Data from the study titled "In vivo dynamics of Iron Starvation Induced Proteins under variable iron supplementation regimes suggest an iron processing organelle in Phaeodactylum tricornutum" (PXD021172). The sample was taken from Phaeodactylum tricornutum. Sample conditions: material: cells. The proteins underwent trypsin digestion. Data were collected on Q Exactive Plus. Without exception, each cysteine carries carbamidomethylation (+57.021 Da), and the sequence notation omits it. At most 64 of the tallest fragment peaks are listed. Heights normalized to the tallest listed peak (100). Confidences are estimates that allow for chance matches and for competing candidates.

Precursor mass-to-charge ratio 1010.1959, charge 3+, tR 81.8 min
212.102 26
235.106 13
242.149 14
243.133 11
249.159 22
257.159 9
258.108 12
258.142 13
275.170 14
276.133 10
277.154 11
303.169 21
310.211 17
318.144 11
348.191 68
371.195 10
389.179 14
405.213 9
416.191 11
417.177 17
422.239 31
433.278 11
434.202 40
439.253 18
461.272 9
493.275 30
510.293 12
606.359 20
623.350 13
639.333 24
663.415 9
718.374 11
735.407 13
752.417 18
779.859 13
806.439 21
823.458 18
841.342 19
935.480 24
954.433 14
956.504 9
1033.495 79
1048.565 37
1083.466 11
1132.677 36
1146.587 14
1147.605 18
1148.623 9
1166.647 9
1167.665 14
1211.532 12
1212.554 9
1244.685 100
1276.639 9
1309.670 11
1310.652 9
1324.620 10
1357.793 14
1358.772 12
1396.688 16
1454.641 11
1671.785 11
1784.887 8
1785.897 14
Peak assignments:
m/z 257.159: y2-H2O
m/z 258.142: y2-NH3
m/z 275.170: y2
m/z 310.211: internal LPV
m/z 348.191: b3
m/z 405.213: y3-NH3
m/z 422.239: y3
m/z 433.278: a4
m/z 439.253: internal PVLE
m/z 461.272: b4
m/z 493.275: y4
m/z 510.293: internal PVLEA
m/z 606.359: y5
m/z 639.333: internal PVLEAE
m/z 718.374: b6
m/z 735.407: y6
m/z 779.859: b13²⁺
m/z 806.439: y7
m/z 935.480: y8
m/z 1048.565: y9
m/z 1244.685: y11
m/z 1671.785: b14
m/z 1784.887: b15
m/z 1785.897: b15+i
Rank 1: IAYLQELDAM(ox)HQELLPVLEAELAFQK [98%]
Molecular formula: C138H218N32O42S; Error: +1.0 ppm; Share of listed intensity explained: 46%; Backbone bonds with an ion: 14 of 25; From protein: Uncharacterized protein (PHATRDRAFT_49053, B7G9C2); Residues: 145-170; Organism: Phaeodactylum tricornutum